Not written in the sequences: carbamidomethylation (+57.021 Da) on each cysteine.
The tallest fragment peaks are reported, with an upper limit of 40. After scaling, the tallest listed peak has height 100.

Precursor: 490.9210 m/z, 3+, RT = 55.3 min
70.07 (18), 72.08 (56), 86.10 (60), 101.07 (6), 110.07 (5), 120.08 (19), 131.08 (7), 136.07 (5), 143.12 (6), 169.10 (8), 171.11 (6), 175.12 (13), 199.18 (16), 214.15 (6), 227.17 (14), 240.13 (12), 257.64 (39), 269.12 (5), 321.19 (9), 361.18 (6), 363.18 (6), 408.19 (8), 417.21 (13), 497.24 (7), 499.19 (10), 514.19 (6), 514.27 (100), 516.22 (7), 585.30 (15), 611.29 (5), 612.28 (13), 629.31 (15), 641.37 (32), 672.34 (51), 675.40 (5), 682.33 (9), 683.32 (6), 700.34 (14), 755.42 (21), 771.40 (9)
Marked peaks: 175.12 -> y1; 417.21 -> y4; 514.27 -> y5; 257.64 -> y5++; 585.30 -> y6; 672.34 -> y7; 771.40 -> y8; 516.22 -> b5; 629.31 -> b6; 700.34 -> b7; 497.24 -> y5-NH3; 499.19 -> b5-NH3; 611.29 -> b6-H2O; 612.28 -> b6-NH3; 682.33 -> b7-H2O; 683.32 -> b7-NH3; 101.07 -> a1; 214.15 -> a2; 143.12 -> internal-LG-CO; 169.10 -> internal-AP; 171.11 -> internal-LG; 269.12 -> internal-PGN; 70.07 -> imm(P); 72.08 -> imm(V); 86.10 -> imm(L/I)
Proposed peptide: QLGCGLAVSAPGNAR (confident, 99%)
PTMs: only the fixed ones
Theoretical neutral mass: 1469.7409 Da
Bond coverage: 8 of 14
Precursor neutral mass: 1469.741 Da

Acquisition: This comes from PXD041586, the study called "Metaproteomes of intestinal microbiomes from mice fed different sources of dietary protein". Experimental condition: strain: C57BL/6J; material: feces; treatment: 20% casein protein diet. Digestion: trypsin. Mass spectrometer: Q Exactive HF. Fragmentation method: HCD.